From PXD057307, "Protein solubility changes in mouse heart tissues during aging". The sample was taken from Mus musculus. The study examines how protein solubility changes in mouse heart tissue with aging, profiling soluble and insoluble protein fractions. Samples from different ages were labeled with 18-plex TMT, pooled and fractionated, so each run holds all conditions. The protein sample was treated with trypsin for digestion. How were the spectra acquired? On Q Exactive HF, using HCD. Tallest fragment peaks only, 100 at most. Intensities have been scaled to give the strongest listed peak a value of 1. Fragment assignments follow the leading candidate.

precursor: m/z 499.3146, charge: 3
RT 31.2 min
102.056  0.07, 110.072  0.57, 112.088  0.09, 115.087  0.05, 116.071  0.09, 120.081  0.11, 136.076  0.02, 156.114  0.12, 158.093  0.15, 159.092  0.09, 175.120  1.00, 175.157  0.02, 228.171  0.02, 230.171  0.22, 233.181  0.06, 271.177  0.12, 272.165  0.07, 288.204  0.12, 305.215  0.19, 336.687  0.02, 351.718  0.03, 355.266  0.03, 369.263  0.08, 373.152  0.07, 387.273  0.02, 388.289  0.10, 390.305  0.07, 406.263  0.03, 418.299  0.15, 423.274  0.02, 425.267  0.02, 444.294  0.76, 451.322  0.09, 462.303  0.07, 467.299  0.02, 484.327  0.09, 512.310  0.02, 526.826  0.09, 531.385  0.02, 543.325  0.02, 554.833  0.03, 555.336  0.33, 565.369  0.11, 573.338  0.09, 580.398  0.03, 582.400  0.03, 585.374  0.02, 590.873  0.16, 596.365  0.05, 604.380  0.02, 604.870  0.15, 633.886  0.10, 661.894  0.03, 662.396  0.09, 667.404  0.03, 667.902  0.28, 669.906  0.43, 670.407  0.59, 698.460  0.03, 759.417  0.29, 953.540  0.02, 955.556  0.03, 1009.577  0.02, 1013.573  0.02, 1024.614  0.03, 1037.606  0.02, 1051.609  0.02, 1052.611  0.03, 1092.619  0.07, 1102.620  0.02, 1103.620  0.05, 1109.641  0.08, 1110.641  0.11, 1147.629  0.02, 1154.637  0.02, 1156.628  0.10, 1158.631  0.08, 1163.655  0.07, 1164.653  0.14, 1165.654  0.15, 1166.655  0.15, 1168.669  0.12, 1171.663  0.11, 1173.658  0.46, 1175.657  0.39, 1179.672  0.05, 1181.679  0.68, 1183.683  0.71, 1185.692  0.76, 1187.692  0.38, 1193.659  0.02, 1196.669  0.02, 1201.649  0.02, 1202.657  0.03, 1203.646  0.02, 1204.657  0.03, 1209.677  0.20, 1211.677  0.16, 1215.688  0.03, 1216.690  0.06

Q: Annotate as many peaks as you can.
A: E immonium (102.056); R-NH3 immonium (112.088); y1-NH3 (158.093); W immonium (159.092); y1 (175.120); y2-NH3 (271.177); y2 (288.204); cleaved tag (305.215); b1²⁺ (369.263); WEG internal (373.152); y3 (387.273); y4 (444.294); b2²⁺ (462.303); b3²⁺ (526.826); b4²⁺ (555.336); y5 (573.338); b5²⁺ (604.870); y6 (759.417)

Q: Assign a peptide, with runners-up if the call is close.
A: [TMTpro]-K[TMTpro]WEGVLR
Assignment confidence: firm, 99%
Close rivals: -
Another precursor seems to contribute: [TMTpro]-THEQLTPLVR (3+, m/z 499.96): y4 (484.327); b2 (543.325); y5 (585.374); y6 (698.460); y8 (955.556); y9 (1092.619)